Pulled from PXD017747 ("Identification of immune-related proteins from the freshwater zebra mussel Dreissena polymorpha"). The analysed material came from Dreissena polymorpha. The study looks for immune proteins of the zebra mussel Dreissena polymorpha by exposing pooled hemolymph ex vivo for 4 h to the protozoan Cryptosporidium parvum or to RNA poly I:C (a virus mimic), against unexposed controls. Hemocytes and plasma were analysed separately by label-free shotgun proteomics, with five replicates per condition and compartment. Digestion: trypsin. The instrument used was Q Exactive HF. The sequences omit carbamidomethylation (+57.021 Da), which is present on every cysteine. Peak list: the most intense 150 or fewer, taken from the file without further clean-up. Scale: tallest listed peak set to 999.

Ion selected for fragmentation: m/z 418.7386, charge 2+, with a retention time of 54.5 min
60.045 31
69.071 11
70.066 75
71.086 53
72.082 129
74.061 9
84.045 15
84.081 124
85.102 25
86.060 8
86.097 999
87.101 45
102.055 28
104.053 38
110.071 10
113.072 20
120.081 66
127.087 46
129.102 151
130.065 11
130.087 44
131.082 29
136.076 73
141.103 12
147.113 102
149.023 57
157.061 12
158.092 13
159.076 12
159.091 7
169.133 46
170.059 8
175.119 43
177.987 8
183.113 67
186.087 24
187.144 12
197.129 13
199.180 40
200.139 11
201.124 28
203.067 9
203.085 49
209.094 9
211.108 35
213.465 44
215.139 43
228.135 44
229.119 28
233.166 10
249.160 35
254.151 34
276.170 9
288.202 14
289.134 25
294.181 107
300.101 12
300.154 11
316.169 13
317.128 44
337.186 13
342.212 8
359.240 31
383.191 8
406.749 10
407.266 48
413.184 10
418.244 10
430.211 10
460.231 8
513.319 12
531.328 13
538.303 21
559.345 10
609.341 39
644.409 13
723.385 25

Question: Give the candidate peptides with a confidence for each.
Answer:
#1 LNAMLFK (confidence 99%)

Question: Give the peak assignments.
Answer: 84.081 -> immonium K-NH3, 86.097 -> immonium L/I, 87.101 -> immonium L/I M+1, 104.053 -> immonium M, 120.081 -> immonium F, 129.102 -> y1-H2O, 130.087 -> y1-NH3, 147.113 -> y1, 158.092 -> int NA-CO, 186.087 -> int NA, 200.139 -> a2, 203.085 -> int AM, 211.108 -> b2-NH3, 228.135 -> b2, 276.170 -> y2-H2O, 294.181 -> y2, 316.169 -> int AML, 317.128 -> int NAM, 407.266 -> y3, 413.184 -> b4-NH3, 430.211 -> b4, 538.303 -> y4, 609.341 -> y5, 723.385 -> y6

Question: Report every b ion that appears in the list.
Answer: b2 and b4.